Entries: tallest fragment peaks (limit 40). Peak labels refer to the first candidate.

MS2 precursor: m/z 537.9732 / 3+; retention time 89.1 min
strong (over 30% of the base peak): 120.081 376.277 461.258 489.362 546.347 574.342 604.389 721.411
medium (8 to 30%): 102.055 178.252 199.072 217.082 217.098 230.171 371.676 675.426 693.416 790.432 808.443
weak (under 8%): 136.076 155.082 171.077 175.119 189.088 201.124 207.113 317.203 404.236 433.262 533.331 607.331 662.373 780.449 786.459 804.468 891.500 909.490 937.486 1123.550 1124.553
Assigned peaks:
m/z 376.28: y1
m/z 489.36: y2
m/z 604.39: y3
m/z 675.43: y4
m/z 804.47: y5
m/z 891.50: y6
m/z 317.20: b1
m/z 404.24: b2
m/z 461.26: b3
m/z 574.34: b4
m/z 721.41: b5
m/z 808.44: b6
m/z 937.49: b7
m/z 1123.55: b9
m/z 786.46: y5-H2O
m/z 790.43: b6-H2O
m/z 433.26: a3
m/z 546.35: a4
m/z 693.42: a5
m/z 780.45: a6
m/z 909.49: a7
m/z 189.09: SE-CO internal
m/z 199.07: SE-H2O internal
m/z 217.08: SE internal
m/z 102.06: imm. E
m/z 120.08: imm. F
m/z 230.17: whole tag
m/z 1124.55: b9 isotope
Sequence: (tmt)-SSGIFSEADLK(tmt)
Conf.: 99%
Other contenders: nothing close
Mods: a TMT 6/10/11-plex tag on the N-terminus and a TMT 6/10/11-plex tag on K11
Molecular formula: C66[13C]8H120N14[15N]2O23
Monoisotopic mass: 1610.8921 Da
Explained intensity: 91%
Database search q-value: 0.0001
Protein: Xanthine/uracil/vitamin C permease (Dhaf_4073, B8FT66)
Protein positions: 294-304

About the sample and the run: Sampled organism(s): Desulfitobacterium hafniense DCB-2. Sample conditions: strain: DCB-2; material: cells; extract: OFF-Gel peptide fraction; fraction: 01. For digestion, trypsin was used. Spectra were recorded on Orbitrap Fusion Lumos using HCD fragmentation.